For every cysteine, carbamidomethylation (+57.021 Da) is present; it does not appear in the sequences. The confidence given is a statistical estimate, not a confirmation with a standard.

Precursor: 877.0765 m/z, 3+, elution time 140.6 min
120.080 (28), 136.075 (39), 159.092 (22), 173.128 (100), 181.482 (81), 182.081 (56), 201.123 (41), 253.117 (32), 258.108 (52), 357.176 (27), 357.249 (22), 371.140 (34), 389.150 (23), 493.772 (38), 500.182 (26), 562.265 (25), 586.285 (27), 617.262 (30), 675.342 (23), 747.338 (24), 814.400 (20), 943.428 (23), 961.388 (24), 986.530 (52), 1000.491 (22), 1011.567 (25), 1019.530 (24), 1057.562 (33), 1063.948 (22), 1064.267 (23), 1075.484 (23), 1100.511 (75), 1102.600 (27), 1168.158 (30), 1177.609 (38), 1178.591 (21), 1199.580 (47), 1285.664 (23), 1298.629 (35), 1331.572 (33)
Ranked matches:
#1 EMQEVETNLQEVVFDYLHATAY, fairly high, 90%
Formula: C117H173N27O40S; Theoretical neutral mass: 2628.2054 Da; Intensity explained: 41%; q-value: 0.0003; From protein: Mitochondrial-processing peptidase subunit beta (PMPCB, O75439); Position in protein: 181-202; Measured neutral mass: 2628.208 Da; Termini: one end was not made by the enzyme; Order taken from the database: E1-Q3, E4-V5, E6-N8, L9-E11, F14-Y16, H18-T20
Annotated peaks: 120.080 -> Imm-F, 136.075 -> Imm-Y, 182.081 -> y1, 253.117 -> y2, 357.176 -> int. QEV, 371.140 -> b3-H2O, 389.150 -> b3, 500.182 -> b4-H2O, 562.265 -> y5, 617.262 -> b5, 675.342 -> y6, 961.388 -> b8, 1100.511 -> y9, 1199.580 -> y10, 1298.629 -> y11, 1331.572 -> b11

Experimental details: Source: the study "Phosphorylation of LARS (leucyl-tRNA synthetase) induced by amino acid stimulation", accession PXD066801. Organism: Homo sapiens. Peptides were generated by digestion with trypsin. MS/MS acquired on Orbitrap Eclipse.